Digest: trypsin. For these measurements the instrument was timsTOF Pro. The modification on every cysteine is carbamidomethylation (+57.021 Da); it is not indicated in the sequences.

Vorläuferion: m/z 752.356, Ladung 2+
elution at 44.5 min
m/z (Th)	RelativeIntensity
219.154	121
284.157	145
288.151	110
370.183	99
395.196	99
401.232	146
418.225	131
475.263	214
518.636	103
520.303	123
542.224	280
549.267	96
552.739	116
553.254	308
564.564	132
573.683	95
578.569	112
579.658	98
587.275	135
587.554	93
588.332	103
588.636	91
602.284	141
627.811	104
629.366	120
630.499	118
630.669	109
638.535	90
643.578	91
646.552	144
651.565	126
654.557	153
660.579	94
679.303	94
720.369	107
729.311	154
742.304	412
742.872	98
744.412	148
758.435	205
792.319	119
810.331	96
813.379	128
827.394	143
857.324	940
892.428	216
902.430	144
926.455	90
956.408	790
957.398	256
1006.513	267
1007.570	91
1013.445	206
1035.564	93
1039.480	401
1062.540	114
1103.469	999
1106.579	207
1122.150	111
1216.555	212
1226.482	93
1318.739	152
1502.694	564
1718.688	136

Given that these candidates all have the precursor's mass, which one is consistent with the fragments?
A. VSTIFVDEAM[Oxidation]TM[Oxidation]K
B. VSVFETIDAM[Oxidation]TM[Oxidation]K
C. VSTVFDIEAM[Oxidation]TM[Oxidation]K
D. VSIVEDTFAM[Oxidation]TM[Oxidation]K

Candidate A. How many b and y ions does each candidate match? 9 for A, 2 for B, 5 for C and 2 for D.

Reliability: confident, 99%
Assigned peaks: b3 (288.151), y3 (395.196), b4 (401.232), y4 (542.224), y5-CH4SO (549.267), b6-H2O (629.366), y6 (742.304), y7 (857.324), y8 (956.408), y9 (1103.469), y10 (1216.555)